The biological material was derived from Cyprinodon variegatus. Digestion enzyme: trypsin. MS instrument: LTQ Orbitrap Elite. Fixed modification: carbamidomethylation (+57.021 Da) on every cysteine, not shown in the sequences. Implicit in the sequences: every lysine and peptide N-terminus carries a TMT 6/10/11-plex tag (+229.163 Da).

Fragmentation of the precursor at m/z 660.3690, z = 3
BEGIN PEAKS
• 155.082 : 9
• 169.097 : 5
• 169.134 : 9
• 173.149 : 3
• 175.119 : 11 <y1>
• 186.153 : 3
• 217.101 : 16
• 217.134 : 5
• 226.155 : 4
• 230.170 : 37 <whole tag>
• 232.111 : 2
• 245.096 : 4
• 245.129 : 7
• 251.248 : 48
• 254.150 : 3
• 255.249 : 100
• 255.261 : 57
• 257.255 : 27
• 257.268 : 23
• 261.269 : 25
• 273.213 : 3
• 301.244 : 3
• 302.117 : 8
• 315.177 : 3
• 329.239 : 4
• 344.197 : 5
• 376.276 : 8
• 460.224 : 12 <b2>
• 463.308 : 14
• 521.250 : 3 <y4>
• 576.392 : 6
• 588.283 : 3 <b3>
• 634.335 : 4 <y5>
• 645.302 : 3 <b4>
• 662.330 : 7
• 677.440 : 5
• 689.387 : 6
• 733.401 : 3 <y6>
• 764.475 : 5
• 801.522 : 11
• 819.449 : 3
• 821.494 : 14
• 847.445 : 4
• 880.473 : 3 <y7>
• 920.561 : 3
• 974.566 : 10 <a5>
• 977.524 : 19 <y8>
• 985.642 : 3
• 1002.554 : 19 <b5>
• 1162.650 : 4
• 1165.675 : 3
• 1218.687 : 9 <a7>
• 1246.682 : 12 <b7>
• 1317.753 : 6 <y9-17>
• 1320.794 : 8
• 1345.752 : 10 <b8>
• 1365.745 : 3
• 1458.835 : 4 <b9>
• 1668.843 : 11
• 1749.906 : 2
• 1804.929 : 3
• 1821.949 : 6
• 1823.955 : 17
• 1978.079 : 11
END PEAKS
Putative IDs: {"DDQGKPFVLSCVR": 0.90}
Mods: only the fixed ones; Mass error: +7.1 ppm; Matched intensity: 24%; Bond coverage: 9 of 12; Organism: Cyprinodon variegatus; Precursor neutral mass: 1978.085 Da; Residues the ladder does not order: D1-D2, S10-V12